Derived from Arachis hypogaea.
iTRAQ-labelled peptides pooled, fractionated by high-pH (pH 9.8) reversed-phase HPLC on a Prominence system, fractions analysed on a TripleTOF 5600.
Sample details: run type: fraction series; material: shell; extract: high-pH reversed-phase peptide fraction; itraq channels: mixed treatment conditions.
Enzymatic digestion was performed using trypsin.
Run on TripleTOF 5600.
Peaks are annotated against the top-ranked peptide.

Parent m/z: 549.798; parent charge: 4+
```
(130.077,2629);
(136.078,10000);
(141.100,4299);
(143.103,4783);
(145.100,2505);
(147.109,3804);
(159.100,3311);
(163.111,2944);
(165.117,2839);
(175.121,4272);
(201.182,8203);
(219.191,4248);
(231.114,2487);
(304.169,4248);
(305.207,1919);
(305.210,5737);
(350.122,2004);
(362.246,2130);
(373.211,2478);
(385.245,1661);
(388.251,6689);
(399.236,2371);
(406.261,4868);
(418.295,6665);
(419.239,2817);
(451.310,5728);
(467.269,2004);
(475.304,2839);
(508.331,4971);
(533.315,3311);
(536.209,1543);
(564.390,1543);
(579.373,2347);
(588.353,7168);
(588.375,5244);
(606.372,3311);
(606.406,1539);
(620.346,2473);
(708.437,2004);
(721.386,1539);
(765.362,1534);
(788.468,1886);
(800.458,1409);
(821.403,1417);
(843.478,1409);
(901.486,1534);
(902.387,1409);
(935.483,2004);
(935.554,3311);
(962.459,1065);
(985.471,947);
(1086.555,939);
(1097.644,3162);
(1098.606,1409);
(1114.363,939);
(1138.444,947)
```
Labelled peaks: 136.078 = Y immonium; 305.210 = tag ion; 406.261 = b1; 451.310 = y1; 508.331 = y2; 579.373 = y3; 588.375 = b3-H2O; 606.372 = b3; 788.468 = b5-H2O; 935.554 = b6; 1098.606 = b7
Rank 1: (itraq8)-TISVTEYLNYEAGK(itraq8)
Est. probability: 99%
Modified residues: an iTRAQ 8-plex tag on the N-terminus and an iTRAQ 8-plex tag on K14
Formula: C85[13C]14H158N22[15N]2O31
Theoretical neutral mass: 2195.1935 Da
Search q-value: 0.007
Measured neutral mass: 2195.163 Da
Residues the ladder does not order: I2-S3, V4-E6, L8-E11